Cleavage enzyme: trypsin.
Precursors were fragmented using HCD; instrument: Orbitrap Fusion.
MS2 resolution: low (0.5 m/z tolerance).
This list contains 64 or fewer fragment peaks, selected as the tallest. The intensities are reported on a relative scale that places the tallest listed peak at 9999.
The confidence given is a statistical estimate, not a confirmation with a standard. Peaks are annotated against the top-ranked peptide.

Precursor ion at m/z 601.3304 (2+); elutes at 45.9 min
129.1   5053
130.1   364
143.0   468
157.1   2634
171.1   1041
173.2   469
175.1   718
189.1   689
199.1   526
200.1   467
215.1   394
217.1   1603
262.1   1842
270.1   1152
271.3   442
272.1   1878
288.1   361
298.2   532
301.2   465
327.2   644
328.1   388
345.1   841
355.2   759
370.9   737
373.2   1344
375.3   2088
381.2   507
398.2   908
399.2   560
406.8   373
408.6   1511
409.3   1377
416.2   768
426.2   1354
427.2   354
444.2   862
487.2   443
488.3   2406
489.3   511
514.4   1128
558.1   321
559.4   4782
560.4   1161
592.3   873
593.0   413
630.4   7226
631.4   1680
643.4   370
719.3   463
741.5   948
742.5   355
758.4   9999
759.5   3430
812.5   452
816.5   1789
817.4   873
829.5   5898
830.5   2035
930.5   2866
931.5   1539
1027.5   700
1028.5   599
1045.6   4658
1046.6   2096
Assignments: 175.1 is y1 +R, 262.1 is y2 +S, 375.3 is y3 +L, 488.3 is y4 +L, 559.4 is y5 +A, 630.4 is y6 +A, 758.4 is y7 +Q, 829.5 is y8 +A, 930.5 is y9 +T, 1045.6 is y10 +D, 157.1 is b2 +GV, 272.1 is b3 +D, 373.2 is b4 +T, 444.2 is b5 +A, 643.4 is b7 +QA, 741.5 is y7-17, 812.5 is y8-17, 355.2 is b4-18, 426.2 is b5-18, 129.1 is a2, 345.1 is a4, 416.2 is a5, 592.3 is parent-18^2+, 489.3 is y4 isotope, 560.4 is y5 isotope, 631.4 is y6 isotope, 742.5 is y7-17 isotope, 759.5 is y7 isotope, 830.5 is y8 isotope, 931.5 is y9 isotope, 1046.6 is y10 isotope
Proposed sequence: GVDTAQAALLSR
Confidence: more likely than not
Other contenders: GVDATQAALLSR [less likely]
These differ by one swap of neighbours.